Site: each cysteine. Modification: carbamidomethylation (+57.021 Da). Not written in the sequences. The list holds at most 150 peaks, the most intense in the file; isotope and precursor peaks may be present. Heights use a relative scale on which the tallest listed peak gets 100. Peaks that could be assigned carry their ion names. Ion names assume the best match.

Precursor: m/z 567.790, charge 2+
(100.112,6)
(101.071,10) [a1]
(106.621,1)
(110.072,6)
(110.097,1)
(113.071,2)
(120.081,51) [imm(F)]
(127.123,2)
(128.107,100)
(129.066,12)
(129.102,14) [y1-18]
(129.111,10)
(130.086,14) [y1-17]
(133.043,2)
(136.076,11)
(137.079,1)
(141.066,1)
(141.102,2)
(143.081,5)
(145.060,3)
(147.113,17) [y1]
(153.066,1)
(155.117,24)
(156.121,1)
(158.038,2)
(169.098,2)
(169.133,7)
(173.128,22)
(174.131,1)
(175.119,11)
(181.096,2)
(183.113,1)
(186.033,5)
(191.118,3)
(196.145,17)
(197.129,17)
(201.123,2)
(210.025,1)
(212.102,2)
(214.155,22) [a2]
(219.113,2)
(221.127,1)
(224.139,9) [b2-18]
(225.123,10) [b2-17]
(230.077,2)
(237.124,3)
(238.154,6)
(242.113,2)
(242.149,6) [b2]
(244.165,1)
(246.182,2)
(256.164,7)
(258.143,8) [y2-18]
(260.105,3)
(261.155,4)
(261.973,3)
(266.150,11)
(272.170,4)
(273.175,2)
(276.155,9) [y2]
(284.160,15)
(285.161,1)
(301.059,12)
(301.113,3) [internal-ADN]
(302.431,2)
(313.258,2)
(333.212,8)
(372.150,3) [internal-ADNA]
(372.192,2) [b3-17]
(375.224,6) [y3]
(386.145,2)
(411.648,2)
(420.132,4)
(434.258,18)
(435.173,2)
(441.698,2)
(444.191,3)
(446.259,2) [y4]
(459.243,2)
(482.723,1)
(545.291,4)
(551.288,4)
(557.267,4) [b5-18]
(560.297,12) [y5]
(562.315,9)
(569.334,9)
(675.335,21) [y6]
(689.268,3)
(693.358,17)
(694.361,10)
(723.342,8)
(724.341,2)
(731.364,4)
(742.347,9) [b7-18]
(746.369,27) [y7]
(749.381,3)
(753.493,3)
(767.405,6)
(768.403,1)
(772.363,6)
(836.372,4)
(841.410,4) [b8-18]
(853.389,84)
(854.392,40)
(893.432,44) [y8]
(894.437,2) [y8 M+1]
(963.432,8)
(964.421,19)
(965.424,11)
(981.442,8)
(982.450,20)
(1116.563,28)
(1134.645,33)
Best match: QIFADNAVEK
Estimated confidence: 90%
Chemical formula: C50H79N13O17; Theoretical neutral mass: 1133.5717 Da; Matched intensity: 29%; Taxon: Drosophila melanogaster; Stretches of unproven order: Q1-I2

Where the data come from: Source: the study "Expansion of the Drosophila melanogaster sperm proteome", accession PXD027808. Sample: Drosophila melanogaster. Sample details: strain: w1118; material: sperm from seminal vesicles; time: 7 days old; medium: cornmeal medium. Protein digestion was performed with trypsin. The mass spectrometer used for acquisition was Q Exactive.